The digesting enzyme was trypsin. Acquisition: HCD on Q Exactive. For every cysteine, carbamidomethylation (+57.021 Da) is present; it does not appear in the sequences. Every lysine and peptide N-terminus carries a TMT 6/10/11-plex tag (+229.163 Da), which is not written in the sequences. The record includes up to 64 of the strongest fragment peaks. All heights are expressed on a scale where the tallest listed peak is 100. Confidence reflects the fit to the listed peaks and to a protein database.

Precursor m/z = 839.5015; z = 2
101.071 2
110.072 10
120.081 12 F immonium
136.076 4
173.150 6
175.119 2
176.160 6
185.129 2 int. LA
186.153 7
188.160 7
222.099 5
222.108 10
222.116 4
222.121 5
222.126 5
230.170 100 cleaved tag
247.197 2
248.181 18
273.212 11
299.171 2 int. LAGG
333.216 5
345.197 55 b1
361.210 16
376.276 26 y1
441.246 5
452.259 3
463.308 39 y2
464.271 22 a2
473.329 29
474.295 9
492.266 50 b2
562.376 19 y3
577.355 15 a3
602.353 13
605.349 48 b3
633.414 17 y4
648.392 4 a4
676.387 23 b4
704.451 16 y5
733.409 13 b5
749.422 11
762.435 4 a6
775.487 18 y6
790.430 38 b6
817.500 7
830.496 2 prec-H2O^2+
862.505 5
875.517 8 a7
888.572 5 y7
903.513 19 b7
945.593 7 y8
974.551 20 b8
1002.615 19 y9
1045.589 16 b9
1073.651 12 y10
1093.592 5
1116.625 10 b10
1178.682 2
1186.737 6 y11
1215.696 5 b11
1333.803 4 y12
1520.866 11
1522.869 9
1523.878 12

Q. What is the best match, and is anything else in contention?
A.
- DFLAGGIAAAVSK, 0.99

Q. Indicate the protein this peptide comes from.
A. ADP/ATP translocase 1 (Slc25a4, P48962), residues 11 to 23.

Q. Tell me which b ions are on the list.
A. b1, b2, b3, b4, b5, b6, b7, b8, b9, b10 and b11.

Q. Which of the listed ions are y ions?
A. y1, y2, y3, y4, y5, y6, y7, y8, y9, y10, y11 and y12.

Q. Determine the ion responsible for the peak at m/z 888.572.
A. You are looking at y7 at m/z 888.572, which corresponds to the last 7 residues (IAAAVSK), charge 1+.